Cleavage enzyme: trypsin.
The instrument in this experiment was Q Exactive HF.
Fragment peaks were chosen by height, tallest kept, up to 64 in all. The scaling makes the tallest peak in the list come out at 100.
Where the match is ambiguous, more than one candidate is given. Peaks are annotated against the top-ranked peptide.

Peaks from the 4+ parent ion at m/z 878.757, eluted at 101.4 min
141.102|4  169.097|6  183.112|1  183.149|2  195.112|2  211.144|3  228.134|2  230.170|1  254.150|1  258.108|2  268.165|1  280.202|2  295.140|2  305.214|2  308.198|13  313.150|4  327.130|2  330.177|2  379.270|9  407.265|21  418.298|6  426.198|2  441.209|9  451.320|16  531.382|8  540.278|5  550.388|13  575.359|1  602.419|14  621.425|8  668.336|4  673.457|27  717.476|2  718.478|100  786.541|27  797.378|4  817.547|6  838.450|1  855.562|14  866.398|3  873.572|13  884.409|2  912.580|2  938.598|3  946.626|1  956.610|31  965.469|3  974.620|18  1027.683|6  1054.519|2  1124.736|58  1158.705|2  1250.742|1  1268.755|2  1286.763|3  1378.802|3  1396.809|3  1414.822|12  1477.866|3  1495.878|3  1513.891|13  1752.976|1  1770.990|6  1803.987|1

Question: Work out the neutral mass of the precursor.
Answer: First m/z − 1.00728, then × 4: 3510.999 Da.

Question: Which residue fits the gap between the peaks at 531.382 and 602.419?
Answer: Delta = 71.037; match: alanine (A) (residue mass 71.037).

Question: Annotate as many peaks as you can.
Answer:
718.478  y4
1124.736  y8
956.610  b7-H2O
786.541  b5
673.457  b4
407.265  int(PPLV)
974.620  b7
451.320  y1
602.419  b3
855.562  b6-H2O
873.572  b6
308.198  int(LPP)
1513.891  b12
550.388  y2
1414.822  b11
441.209  int(PSQQ)
531.382  b2
621.425  y3
1027.683  y7
817.547  y5
1770.990  b14
169.097  int(PA)
418.298  b1
540.278  int(PSQQV)
141.102  int(PA-CO)
668.336  int(PSQQVQ)
313.150  int(PSQ)
211.144  int(LP)
1495.878  b12-H2O
1396.809  b11-H2O
1286.763  b10
258.108  int(QE)
295.140  int(PSQ-H2O)
183.149  int(LP-CO)
1158.705  b9
1268.755  b10-H2O
195.112  int(PP)
228.134  int(QV)
305.214  tag ion
268.165  int(VPA)
946.626  a7
575.359  int(PPLVPA)
1752.976  b14-H2O

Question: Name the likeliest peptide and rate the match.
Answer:
* [TMTpro]-LIAALSTPSQQVQESVASC[Carbamidomethyl]LPPLVPAVK[TMTpro] (firm, 99%)

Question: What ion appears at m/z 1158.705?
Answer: The peak at m/z 1158.705 is the ion b9, which here means the first 9 residues (LIAALSTPS), charge 1+.

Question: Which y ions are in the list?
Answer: y1, y2, y3, y4, y5, y7 and y8.

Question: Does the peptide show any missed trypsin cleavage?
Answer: It has none.

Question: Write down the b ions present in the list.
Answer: b1, b2, b3, b4, b5, b6, b7, b9, b10, b11, b12 and b14.